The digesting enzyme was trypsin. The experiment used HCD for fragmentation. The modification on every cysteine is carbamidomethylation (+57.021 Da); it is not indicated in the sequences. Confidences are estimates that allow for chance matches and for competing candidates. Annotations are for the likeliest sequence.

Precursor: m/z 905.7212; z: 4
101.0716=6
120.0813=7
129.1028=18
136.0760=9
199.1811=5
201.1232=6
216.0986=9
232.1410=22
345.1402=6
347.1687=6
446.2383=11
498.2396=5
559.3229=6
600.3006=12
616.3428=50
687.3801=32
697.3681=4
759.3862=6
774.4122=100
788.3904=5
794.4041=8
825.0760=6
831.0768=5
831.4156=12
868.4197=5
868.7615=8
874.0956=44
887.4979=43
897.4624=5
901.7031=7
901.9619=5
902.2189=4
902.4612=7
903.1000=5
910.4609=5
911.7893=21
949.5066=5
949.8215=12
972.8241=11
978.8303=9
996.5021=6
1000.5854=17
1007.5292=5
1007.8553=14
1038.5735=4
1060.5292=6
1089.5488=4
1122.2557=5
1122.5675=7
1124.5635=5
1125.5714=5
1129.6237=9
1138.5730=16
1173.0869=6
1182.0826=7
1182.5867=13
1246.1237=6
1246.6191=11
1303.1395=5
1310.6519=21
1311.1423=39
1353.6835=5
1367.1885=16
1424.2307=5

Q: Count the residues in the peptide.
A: Peptide length = 33 residues.

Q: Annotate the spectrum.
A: 101.0716 immonium Q, 120.0813 immonium F, 201.1232 internal-IS, 216.0986 internal-SQ, 232.1410 y2, 345.1402 internal-SQE, 347.1687 y3, 446.2383 y4, 559.3229 y5, 600.3006 b5, 616.3428 y6, 687.3801 y7, 697.3681 b11²⁺, 759.3862 b20³⁺, 774.4122 y8, 788.3904 b21³⁺, 831.0768 b22³⁺, 831.4156 b22³⁺ iso1, 868.7615 y25³⁺, 874.0956 b23³⁺, 887.4979 y9, 911.7893 b24³⁺, 1000.5854 y10, 1007.5292 y28³⁺, 1007.8553 y28³⁺ iso1, 1060.5292 b18²⁺, 1129.6237 y11, 1138.5730 b20²⁺, 1173.0869 b21-H2O²⁺, 1182.0826 b21²⁺, 1182.5867 b21²⁺ iso1, 1246.1237 b22²⁺, 1246.6191 b22²⁺ iso1, 1310.6519 b23²⁺, 1311.1423 b23²⁺ iso1, 1367.1885 b24²⁺

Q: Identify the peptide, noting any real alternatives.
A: KELNDIRFEFTPGRDTAEGVSQELISAGLVDGR
Match probability: 0.99
Competing matches: none

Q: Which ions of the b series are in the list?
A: b5, b11, b18, b20, b21, b22, b23 and b24.